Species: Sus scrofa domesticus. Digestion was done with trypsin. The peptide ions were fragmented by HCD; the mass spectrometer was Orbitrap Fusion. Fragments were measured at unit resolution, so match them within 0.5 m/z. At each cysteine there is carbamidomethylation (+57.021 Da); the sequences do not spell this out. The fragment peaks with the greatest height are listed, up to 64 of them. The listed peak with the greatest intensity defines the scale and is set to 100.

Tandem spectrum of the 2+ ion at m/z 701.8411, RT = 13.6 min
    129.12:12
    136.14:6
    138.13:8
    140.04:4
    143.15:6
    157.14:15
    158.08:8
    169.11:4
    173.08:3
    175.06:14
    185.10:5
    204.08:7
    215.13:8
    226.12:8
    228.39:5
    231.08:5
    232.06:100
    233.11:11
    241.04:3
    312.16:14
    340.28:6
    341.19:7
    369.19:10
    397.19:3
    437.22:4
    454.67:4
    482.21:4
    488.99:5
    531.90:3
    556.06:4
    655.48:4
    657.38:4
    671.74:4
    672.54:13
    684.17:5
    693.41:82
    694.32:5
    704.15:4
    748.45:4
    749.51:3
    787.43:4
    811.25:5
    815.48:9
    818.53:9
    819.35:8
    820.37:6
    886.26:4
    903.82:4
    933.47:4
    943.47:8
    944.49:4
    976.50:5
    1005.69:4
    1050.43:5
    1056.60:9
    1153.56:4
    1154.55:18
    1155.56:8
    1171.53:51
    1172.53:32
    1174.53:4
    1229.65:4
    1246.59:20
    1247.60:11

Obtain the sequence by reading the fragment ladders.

Precursor record: m/z 701.8411 | charge 2+ | neutral mass 1401.668 Da.

y fragments, read from the C-terminus, starting with one water and one proton (19.018):
y1 175.06: +156.04 = R
y2 232.06: +57.00 = G
y ion 748.45: +516.39 = a gap (residues unknown)
y ion 1050.43: +301.98 = a gap (residues unknown)
y ion 1246.59: +196.16 = a gap (could be P + V, in either order)
From: last y ion; to: whole peptide (MH+); difference: 156.08 = R

Series: b; read from: N-terminus; start: a proton (1.007):
b ion 655.48: +654.47 = a gap (residues unknown)
b ion 815.48: +160.00 = C(+57.02)
b ion 886.26: +70.78 = A
b ion 943.47: +57.21 = G
b ion 1056.60: +113.13 = L/I
b ion 1171.53: +114.93 = D
Gap from the last b ion to MH+ - H2O: 213.13 = a gap (could be G + R, or N + V, in either order)

Sequence with mass gaps: R<gap 196.16><gap 301.98>CAGLDGR. Any L could be I.

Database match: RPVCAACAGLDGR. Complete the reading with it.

PV weighs 196.121, for the gap of 196.16.
C[+57.0215]AA weighs 302.105, for the gap of 301.98.
The peptide's calculated mass is 1401.661 Da.

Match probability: 99%
Fragment annotation: 232.06 y2 | 1171.53 b11 | 1172.53 b11 isotope | 1246.59 y12 | 1154.55 b11-NH3 | 157.14 y1-H2O | 175.06 y1 | 129.12 a1 | 1247.60 y12 isotope | 815.48 b7 | 1056.60 b10 | 943.47 b9 | 215.13 y2-NH3 | 226.12 a2 | 1155.56 b11-NH3 isotope | 1050.43 y10 | 748.45 y7 | 1153.56 b11-H2O | 944.49 b9 isotope | 1229.65 y12-NH3 | 787.43 a7 | 655.48 b6 | 886.26 b8